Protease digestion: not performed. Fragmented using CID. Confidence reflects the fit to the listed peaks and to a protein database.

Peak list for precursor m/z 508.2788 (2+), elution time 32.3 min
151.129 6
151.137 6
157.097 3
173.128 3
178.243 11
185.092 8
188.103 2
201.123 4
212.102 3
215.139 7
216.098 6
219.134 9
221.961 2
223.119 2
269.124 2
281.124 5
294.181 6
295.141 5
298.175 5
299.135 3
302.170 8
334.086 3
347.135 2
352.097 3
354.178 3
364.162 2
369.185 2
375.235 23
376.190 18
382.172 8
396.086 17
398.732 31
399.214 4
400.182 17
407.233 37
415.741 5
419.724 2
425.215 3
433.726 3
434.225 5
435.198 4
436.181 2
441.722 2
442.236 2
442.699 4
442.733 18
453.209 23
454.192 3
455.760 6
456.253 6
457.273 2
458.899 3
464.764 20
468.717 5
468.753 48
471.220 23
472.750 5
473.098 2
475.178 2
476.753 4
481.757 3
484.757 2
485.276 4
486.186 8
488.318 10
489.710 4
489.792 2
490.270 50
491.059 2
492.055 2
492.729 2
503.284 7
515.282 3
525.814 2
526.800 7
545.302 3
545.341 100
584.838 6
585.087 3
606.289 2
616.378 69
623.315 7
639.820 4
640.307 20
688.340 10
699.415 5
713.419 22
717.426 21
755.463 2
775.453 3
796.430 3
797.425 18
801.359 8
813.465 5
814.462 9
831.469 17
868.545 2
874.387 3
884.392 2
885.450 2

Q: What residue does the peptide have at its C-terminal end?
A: L/I (leucine or isoleucine).

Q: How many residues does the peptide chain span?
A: 10 residues long.

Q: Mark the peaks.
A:
219.134 y2 +SL
375.235 y3 +R
488.318 y4 +L
545.341 y5 +G
616.378 y6 +A
717.426 y7 +T
831.469 y8 +N
464.764 y9(2+) +P
185.092 b2 +SP
299.135 b3 +N
400.182 b4 +T
471.220 b5 +A
797.425 b8 +GLR
399.214 b8(2+)
442.733 b9(2+) +S
201.123 y2-18
699.415 y7-18
813.465 y8-18
407.233 y8-18(2+)
455.760 y9-18(2+)
456.253 y9-17(2+)
281.124 b3-18
382.172 b4-18
453.209 b5-18
454.192 b5-17
623.315 b7-18
433.726 b9-18(2+)
157.097 a2
188.103 NT-28 internal
212.102 PN internal
216.098 NT internal

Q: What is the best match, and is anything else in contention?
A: SPNTAGLRSL (high, 99%)

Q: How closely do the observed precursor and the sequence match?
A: Error -2.7 ppm vs. calculated m/z 508.2802.

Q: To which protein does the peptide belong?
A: Dihydroorotate dehydrogenase (quinone), mitochondrial (DHODH, Q02127), residues 214 to 223.

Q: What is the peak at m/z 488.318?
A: The ion y4 accounts for m/z 488.318: the last 4 residues (LRSL), charge 1+.

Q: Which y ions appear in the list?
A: y2, y3, y4, y5, y6, y7, y8 and y9.